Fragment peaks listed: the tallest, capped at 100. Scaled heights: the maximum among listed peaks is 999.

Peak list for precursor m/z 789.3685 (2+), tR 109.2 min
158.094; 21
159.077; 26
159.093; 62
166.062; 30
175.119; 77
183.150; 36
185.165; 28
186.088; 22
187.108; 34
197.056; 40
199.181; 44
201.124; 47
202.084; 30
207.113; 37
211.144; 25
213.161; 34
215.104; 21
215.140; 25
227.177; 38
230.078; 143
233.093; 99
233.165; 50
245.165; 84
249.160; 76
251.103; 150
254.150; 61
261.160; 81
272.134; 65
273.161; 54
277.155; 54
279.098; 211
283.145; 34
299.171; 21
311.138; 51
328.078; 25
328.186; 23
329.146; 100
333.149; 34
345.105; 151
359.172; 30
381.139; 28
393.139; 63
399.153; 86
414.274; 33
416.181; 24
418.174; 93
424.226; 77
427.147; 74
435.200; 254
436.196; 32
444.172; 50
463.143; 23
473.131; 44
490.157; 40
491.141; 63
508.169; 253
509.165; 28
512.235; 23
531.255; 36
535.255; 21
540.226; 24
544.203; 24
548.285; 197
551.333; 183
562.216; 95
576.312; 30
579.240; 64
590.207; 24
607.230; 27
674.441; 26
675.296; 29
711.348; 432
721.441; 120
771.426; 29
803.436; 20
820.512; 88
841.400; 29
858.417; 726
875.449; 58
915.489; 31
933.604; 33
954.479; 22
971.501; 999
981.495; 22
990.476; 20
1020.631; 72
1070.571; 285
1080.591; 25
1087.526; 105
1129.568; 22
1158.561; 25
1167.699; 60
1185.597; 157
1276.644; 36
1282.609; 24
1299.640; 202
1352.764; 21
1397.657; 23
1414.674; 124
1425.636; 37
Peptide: YDNDVLFYIYN(-nh3)R
Estimated confidence: 75%
Alternative assignments: nothing close
Neutral mass: 1576.722 Da
Annotated peaks:
175.119,y1
272.134,y2
435.200,y3
548.285,y4
711.348,y5
858.417,y6
971.501,y7
1070.571,y8
1185.597,y9
1299.640,y10
1414.674,y11
279.098,b2
393.139,b3
508.169,b4
158.094,y1-17
418.174,y3-17
531.255,y4-17
954.479,y7-17
1282.609,y10-17
490.157,b4-18
491.141,b4-17
590.207,b5-17
251.103,a2
185.165,internal VL-28
187.108,internal DV-28
202.084,internal DN-28
213.161,internal VL
215.104,internal DV
230.078,internal DN
233.165,internal LF-28
249.160,internal YI-28
261.160,internal LF
277.155,internal YI
283.145,internal FY-28
311.138,internal FY
328.186,internal DVL
329.146,internal NDV
345.105,internal DND
424.226,internal LFY
444.172,internal DNDV

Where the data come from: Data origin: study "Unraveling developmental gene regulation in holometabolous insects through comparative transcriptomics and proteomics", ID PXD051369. Species sampled: Bombyx mori. Sample conditions: material: whole animal; time: pupa, day 3 post-pupation; stage: pupa. Digestion: trypsin. Acquired on Orbitrap Exploris 480 with HCD.